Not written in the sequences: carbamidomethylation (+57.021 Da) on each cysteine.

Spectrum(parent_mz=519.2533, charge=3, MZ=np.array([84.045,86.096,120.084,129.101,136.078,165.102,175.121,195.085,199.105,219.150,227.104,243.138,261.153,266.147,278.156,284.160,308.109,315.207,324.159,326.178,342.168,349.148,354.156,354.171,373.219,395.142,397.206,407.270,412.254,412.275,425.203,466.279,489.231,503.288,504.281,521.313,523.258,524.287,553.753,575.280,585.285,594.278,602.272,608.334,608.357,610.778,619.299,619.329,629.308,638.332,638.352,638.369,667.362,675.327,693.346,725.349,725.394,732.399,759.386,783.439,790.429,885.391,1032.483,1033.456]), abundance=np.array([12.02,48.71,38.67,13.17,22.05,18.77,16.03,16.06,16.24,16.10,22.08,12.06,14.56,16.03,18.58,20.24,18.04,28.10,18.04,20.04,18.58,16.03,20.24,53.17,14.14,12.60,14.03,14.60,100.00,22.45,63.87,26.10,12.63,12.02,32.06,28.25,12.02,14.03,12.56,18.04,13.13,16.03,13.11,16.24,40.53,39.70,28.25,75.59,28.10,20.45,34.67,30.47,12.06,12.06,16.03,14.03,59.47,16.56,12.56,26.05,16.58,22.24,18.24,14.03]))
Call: [Gln->pyro-Glu]-QELAVFCSPEPPAK - near certain
Modifications: cyclisation to pyroglutamate on the N-terminus
Chemical formula: C70H106N16O22S
Calculated mass: 1554.7388 Da
Share of listed intensity explained: 30%
Backbone bonds with an ion: 7 of 13
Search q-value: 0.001
Protein match: Talin-1 (TLN1, Q9Y490)
Residues whose order the peaks leave open: Q1-L3, F6-C7, P9-E10, P12-K14
Assignments: y3 = 315.207, y4 = 412.254, y6 = 638.352, y7 = 725.394, y9 = 1032.483, b3 = 354.171, b4 = 425.203, a1 = 84.045, a4 = 397.206, int(PEP) = 324.159, int(FCS) = 395.142, imm L/I = 86.096

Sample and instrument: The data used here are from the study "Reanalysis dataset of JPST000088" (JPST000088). This one is from Homo sapiens. Digest: trypsin. The mass spectrometer used for acquisition was TripleTOF 5600.